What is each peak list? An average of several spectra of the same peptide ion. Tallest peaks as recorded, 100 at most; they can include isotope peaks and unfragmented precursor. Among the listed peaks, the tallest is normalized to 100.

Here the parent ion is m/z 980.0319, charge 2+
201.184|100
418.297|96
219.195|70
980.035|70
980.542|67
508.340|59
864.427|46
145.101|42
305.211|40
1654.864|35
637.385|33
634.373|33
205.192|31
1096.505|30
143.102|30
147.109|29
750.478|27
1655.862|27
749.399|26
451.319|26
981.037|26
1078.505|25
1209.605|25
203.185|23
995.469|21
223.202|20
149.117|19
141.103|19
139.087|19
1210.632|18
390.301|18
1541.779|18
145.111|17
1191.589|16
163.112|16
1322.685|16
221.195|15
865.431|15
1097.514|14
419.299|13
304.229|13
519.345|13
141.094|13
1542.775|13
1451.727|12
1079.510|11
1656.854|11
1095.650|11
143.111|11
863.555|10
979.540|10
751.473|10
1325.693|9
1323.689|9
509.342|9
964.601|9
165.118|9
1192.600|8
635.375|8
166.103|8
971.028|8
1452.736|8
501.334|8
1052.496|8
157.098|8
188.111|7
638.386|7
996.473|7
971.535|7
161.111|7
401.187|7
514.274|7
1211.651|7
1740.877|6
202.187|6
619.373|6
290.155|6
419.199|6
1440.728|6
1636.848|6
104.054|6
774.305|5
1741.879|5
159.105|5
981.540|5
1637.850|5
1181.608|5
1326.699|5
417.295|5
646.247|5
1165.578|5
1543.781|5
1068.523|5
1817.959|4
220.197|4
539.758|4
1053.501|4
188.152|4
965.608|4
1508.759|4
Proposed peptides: {"(+304.21)-LTDDDMTIIEGK(+304.21)": "99%"}
Calculated mass: 1958.0492 Da
Matched intensity: 57%
Bond coverage: 11 of 11
From protein: UPF0337 protein YjbJ (yjbJ, P68206)
Order not fixed by the main ion series: none
Assignments: 104.054 M immonium, 305.211 tag ion, 390.301 a1, 418.297 b1, 419.299 b1 isotope, 451.319 y1, 501.334 b2-H2O, 508.340 y2, 509.342 y2 isotope, 519.345 b2, 619.373 y3-H2O, 634.373 b3, 635.375 b3 isotope, 637.385 y3, 638.386 y3 isotope, 749.399 b4, 750.478 y4, 751.473 y4 isotope, 863.555 y5, 864.427 b5, 865.431 b5 isotope, 964.601 y6, 965.608 y6 isotope, 971.028 precursor-H2O 2+, 971.535 precursor-H2O 2+ isotope, 980.035 precursor 2+, 980.542 precursor 2+ isotope, 981.037 precursor 2+ 2nd isotope, 981.540 precursor 2+ 3rd isotope, 995.469 b6, 996.473 b6 isotope, 1068.523 a7, 1078.505 b7-H2O, 1079.510 b7-H2O isotope, 1095.650 y7, 1096.505 b7, 1097.514 b7 isotope, 1181.608 a8, 1191.589 b8-H2O, 1192.600 b8-H2O isotope, 1209.605 b8, 1322.685 b9, 1323.689 b9 isotope, 1325.693 y9, 1326.699 y9 isotope, 1440.728 y10, 1451.727 b10, 1452.736 b10 isotope, 1508.759 b11, 1541.779 y11, 1542.775 y11 isotope, 1543.781 y11 2nd isotope

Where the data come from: The sample was sourced from Escherichia coli. The spectra were recorded with HCD fragmentation.